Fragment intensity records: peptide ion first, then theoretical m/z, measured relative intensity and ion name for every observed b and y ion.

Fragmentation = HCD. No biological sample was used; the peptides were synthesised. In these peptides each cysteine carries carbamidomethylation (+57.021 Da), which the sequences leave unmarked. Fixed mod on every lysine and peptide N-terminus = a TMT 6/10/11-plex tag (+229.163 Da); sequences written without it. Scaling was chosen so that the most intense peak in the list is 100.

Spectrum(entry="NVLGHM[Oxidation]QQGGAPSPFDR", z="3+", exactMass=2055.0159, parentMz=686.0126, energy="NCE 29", mz=np.array([175.119,375.727,449.244,513.274,534.267,556.366,577.303,605.814,613.387,634.324,653.796,669.843,718.352,750.446,789.389,846.410,897.481,903.432,941.459,1031.490,1159.549]), intensity=np.array([33.3,58.3,75.0,66.7,16.7,16.7,83.3,25.0,33.3,33.3,25.0,100.0,100.0,41.7,16.7,25.0,16.7,100.0,25.0,50.0,33.3]), assignment=["y1","b5++","b6++","b7++","y4","b3","b8++","b9++","b4","b10++","y12++","b11++","y6","b5","y7","y8","b6","y9","b16++","y10","y11"])

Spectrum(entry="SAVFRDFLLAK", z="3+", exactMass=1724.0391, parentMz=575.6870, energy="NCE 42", mz=np.array([317.202,376.276,388.239,395.742,447.313,453.256,487.308,526.790,546.342,560.397,583.332,619.877,634.376,639.874,669.411,673.481,675.393,704.929,790.477,820.549,905.504,935.576,1052.573,1165.657,1278.741]), intensity=np.array([18.0,61.0,31.0,17.0,100.0,52.0,71.0,11.0,3.0,69.0,14.0,4.0,21.0,14.0,4.0,20.0,9.0,7.0,1.0,13.0,3.0,8.0,1.0,3.0,2.0]), assignment=["b1","y1","b2","b5++","y2","b6++","b3","b7++","y7++","y3","b8++","y8++","b4","b9++","y9++","y4","b10++","y10++","b5","y5","b6","y6","b7","b8","b9"])

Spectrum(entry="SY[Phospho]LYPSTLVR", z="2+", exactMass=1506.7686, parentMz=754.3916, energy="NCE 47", mz=np.array([175.119,274.187,317.202,387.271,488.319,560.232,575.351,672.404,673.316,835.467,836.379,948.551,1191.581]), intensity=np.array([100.0,16.0,44.0,12.0,7.0,45.0,6.0,26.0,76.0,7.0,60.0,4.0,2.0]), assignment=["y1","y2","b1","y3","y4","b2","y5","y6","b3","y7","b4","y8","y9"])

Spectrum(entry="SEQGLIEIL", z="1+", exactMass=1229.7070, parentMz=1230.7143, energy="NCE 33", mz=np.array([317.202,446.245,574.303,631.325,744.409,857.493,986.536,1099.620]), intensity=np.array([10.0,25.0,28.0,41.0,92.0,68.0,100.0,39.0]), assignment=["b1","b2","b3","b4","b5","b6","b7","b8"])

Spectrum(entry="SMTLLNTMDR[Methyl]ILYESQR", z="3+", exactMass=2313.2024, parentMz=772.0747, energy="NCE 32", mz=np.array([175.119,317.202,390.210,448.243,539.804,549.290,597.317,662.374,682.315,703.870,713.361,760.412,775.459,795.400,816.954,826.925,883.467,889.501,898.486,908.484,933.991,963.007,999.511,1006.523,1070.553,1236.617]), intensity=np.array([36.0,12.0,45.0,6.0,100.0,14.0,7.0,29.0,21.0,16.0,6.0,19.0,25.0,22.0,28.0,7.0,9.0,12.0,17.0,25.0,13.0,51.0,14.0,12.0,26.0,18.0]), assignment=["y1","b1","y3","b2","y8++","b3","y9++","b4","y5","b10++","y11++","b11++","b5","y6","b12++","y13++","y14++","b6","b13++","y7","y15++","b14++","y16++","b15++","b16++","b9"])

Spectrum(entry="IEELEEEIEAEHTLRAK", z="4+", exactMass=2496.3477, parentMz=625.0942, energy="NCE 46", mz=np.array([318.873,343.254,358.753,376.276,409.276,447.313,472.297,477.806,542.327,577.846,601.339,642.367,698.909,714.424,716.498,763.430,817.546,827.952,843.466,972.509,1101.551,1154.684,1283.727]), intensity=np.array([1.0,24.0,3.0,13.0,6.0,15.0,46.0,20.0,7.0,24.0,100.0,28.0,11.0,40.0,1.0,5.0,3.0,2.0,33.0,15.0,7.0,1.0,1.0]), assignment=["y6+++","b1","y4++","y1","y5++","y2","b2","y6++","y7++","y8++","b3","y9++","y10++","b4","y4","y11++","y5","y12++","b5","b6","b7","y8","y9"])

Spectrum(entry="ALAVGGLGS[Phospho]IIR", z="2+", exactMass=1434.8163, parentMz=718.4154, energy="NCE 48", mz=np.array([175.119,288.203,301.207,401.287,414.291,485.328,584.397,641.418,698.440,811.524]), intensity=np.array([96.0,14.0,100.0,8.0,80.0,75.0,23.0,19.0,42.0,4.0]), assignment=["y1","y2","b1","y3","b2","b3","b4","b5","b6","b7"])

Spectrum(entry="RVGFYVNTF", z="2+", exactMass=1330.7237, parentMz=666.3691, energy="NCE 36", mz=np.array([166.086,267.134,345.218,381.177,386.271,426.750,476.284,533.306,583.830,689.430,852.493,951.561,1065.604,1166.652]), intensity=np.array([32.0,34.0,13.0,2.0,13.0,60.0,35.0,100.0,12.0,22.0,52.0,21.0,27.0,1.0]), assignment=["y1","y2","b4++","y3","b1","b5++","b6++","b7++","b8++","b4","b5","b6","b7","b8"])

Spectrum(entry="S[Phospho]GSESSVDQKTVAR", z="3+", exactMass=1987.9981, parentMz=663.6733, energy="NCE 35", mz=np.array([175.119,246.156,345.224,397.169,402.269,446.272,454.190,466.298,523.811,541.222,573.346,616.862,660.378,670.265,724.899,757.297,768.415,772.374,796.926,872.432,907.951,931.589,1046.616,1058.424]), intensity=np.array([34.0,7.0,3.0,12.0,2.0,4.0,2.0,100.0,6.0,2.0,3.0,5.0,19.0,4.0,3.0,1.0,3.0,4.0,16.0,2.0,6.0,2.0,2.0,6.0]), assignment=["y1","y2","y3","b1","y5++","y4","b2","y6++","y7++","b3","y8++","y9++","y10++","b4","y11++","b5","y12++","b10++","y13++","b12++","b13++","y6","y7","b8"])

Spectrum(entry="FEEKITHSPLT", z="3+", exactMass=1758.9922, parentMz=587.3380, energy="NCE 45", mz=np.array([120.066,233.150,330.202,377.239,496.794,506.281,553.337,603.860,635.324,672.390,764.432,992.582]), intensity=np.array([4.0,10.0,10.0,10.0,100.0,24.0,57.0,62.0,18.0,7.0,9.0,4.0]), assignment=["y1","y2","y3","b1","b4++","b2","b5++","b6++","b3","b7++","b9++","b4"])

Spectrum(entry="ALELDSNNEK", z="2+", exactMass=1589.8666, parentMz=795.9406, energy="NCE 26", mz=np.array([301.207,376.276,414.291,505.318,543.334,619.361,656.418,733.404,771.445,820.436,858.477,935.463,972.520,1048.547,1086.563,1177.590,1215.605,1290.674]), intensity=np.array([22.0,33.0,21.0,6.0,39.0,9.0,21.0,8.0,100.0,96.0,3.0,19.0,3.0,24.0,4.0,15.0,17.0,14.0]), assignment=["b1","y1","b2","y2","b3","y3","b4","y4","b5","y5","b6","y6","b7","y7","b8","y8","b9","y9"])

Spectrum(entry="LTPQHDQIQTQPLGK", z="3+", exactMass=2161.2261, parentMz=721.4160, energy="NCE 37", mz=np.array([322.221,343.254,376.276,403.740,433.297,444.302,461.253,525.282,546.381,581.825,643.434,645.854,669.413,696.378,760.407,771.493,806.472,872.540,921.499,1000.599,1049.558,1113.683,1162.642,1290.700]), intensity=np.array([5.0,6.0,10.0,10.0,34.0,20.0,63.0,87.0,14.0,23.0,100.0,13.0,34.0,4.0,1.0,6.0,7.0,16.0,12.0,7.0,7.0,3.0,4.0,1.0]), assignment=["y4++","b1","y1","b5++","y2","b2","b6++","b7++","y3","b8++","y4","b9++","b4","b10++","b11++","y5","b5","y6","b6","y7","b7","y8","b8","b9"])

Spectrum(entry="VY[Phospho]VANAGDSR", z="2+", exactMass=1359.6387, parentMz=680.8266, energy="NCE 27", mz=np.array([175.119,262.151,329.239,377.178,434.199,505.237,572.268,619.279,671.337,690.317,742.374,789.385,856.417,927.454,1032.415,1099.502]), intensity=np.array([8.0,100.0,6.0,1.0,4.0,4.0,2.0,1.0,10.0,3.0,3.0,2.0,4.0,4.0,3.0,52.0]), assignment=["y1","y2","b1","y3","y4","y5","b2","y6","b3","y7","b4","y8","b5","b6","y9","b8"])

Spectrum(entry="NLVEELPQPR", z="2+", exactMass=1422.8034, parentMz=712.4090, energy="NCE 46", mz=np.array([175.119,272.172,344.213,400.230,457.297,497.283,556.366,610.367,685.408,739.410,814.451,868.452,927.535,967.521,1080.605]), intensity=np.array([25.6,41.1,100.0,3.3,77.8,31.1,47.8,26.7,65.6,10.0,58.9,5.6,4.4,5.6,3.3]), assignment=["y1","y2","b1","y3","b2","y4","b3","y5","b4","y6","b5","y7","b6","y8","y9"])